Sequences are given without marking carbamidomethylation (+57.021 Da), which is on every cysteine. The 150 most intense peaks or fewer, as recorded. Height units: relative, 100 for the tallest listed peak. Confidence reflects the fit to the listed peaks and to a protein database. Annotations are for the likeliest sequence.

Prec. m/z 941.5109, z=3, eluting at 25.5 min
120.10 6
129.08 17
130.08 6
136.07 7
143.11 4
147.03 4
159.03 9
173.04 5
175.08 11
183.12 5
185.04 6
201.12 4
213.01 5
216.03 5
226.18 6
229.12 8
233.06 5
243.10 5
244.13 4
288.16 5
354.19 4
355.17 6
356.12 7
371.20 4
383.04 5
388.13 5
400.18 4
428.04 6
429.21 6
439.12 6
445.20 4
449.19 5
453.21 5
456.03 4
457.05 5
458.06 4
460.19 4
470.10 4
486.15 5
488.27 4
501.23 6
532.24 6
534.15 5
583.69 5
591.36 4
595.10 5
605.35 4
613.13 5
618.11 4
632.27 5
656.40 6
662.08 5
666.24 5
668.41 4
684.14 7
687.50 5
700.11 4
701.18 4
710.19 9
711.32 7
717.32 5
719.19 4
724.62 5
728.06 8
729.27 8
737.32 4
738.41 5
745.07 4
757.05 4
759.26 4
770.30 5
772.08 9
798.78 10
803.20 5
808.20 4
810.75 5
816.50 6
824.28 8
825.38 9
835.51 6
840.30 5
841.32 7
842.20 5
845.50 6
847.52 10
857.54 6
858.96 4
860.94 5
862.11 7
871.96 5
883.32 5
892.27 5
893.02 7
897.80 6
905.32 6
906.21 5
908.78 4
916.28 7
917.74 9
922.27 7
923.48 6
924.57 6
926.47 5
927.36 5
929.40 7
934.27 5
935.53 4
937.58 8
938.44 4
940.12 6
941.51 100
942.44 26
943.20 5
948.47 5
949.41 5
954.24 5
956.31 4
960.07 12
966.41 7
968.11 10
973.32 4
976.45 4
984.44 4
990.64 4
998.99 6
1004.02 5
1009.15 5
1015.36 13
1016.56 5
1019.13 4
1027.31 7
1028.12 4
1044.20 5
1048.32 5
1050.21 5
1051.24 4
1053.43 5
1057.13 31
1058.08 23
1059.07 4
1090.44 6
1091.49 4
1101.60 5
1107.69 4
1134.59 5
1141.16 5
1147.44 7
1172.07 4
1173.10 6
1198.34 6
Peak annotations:
y20++: 1057.13
y18++: 960.07
y1: 175.08
b16-H2O++: 772.08
b8: 710.19
y8: 916.28
y11: 1147.44
y10: 1090.44
b5: 428.04
y7: 803.20
y2: 288.16
y10 isotope: 1091.49
Call: IGVASGPQPPPPHIVIDGSSLSTQAQLR (highly likely, 90%)
PTMs: none
Chemical formula: C124H204N36O39
Precursor mass error: +0.8 ppm
Cleavages seen: 9 of 27
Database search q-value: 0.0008
Source protein: UpSET, isoform A (upSET, Q9VUB5)
Organism: Drosophila melanogaster
Measured neutral mass: 2821.511 Da
Order not fixed by the main ion series: I1-S5, G6-Q8, P11-D17, S22-Q26

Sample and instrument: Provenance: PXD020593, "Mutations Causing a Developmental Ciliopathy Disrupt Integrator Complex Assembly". The study's record names Drosophila melanogaster and Homo sapiens. The sample: strain: S2. Peptides were generated by digestion with trypsin. Measured on Orbitrap Fusion. Fragment masses are of low resolution, good to about 0.5 m/z.